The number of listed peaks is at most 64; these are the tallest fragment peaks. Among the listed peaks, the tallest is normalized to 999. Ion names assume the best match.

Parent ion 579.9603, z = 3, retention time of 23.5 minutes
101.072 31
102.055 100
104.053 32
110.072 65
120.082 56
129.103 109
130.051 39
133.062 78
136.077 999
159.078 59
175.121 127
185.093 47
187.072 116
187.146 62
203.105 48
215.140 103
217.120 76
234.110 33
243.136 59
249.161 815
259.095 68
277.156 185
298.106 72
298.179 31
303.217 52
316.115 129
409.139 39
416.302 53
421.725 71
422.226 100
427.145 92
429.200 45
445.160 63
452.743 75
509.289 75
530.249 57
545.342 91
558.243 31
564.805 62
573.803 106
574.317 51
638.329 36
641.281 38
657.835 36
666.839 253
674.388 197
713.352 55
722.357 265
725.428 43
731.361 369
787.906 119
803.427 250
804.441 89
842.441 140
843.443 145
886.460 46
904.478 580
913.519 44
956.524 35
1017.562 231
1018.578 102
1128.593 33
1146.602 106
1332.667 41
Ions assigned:
- y1 +R, 175.121
- y2 +K, 303.217
- y3 +I, 416.302
- y4 +E, 545.342
- y5 +E, 674.388
- y6 +E, 803.427
- y7 +T, 904.478
- y7²⁺, 452.743
- y8 +L, 1017.562
- y8²⁺, 509.289
- y9 +E, 1146.602
- y9²⁺, 573.803
- y10²⁺ +E, 638.329
- y11 +G, 1332.667
- y11²⁺, 666.839
- y12²⁺ +E, 731.361
- y13²⁺ +L, 787.906
- b2 +YL, 277.156
- y7-H2O, 886.460
- y9-H2O, 1128.593
- y9-H2O²⁺, 564.805
- y11-H2O²⁺, 657.835
- y12-H2O²⁺, 722.357
- a2, 249.161
- EG-CO internal, 159.078
- EG internal, 187.072
- LT-CO internal, 187.146
- LT internal, 215.140
- LE internal, 243.136
- EE internal, 259.095
- EGE-H2O internal, 298.106
- EGE internal, 316.115
- LEGE internal, 429.200
- EGEE internal, 445.160
- Imm-E, 102.055
- Imm-Y, 136.077
Best match: YLEGEELTEEEIKR (confidence 0.99)
Modified residues: none
Elemental formula: C75H120N18O29
Backbone bonds with an ion: 13 of 13
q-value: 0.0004
Neutral mass: 1736.859 Da
Stretches of unproven order: none

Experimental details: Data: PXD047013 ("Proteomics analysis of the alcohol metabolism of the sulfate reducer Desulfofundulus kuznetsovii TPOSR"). Material from Desulfofundulus sp. TPOSR was analysed. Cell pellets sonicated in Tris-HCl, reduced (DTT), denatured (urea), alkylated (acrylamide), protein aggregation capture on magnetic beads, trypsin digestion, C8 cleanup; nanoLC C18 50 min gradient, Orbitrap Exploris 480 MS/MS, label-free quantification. Sample details: strain: TPOSR (DSM 110707); genome: GCF_011393055.1; material: cells; treatment: methanol (20 mM) as electron donor; time: mid-exponential phase. The enzyme used for digestion was trypsin. Measured on Orbitrap Exploris 480 (HCD).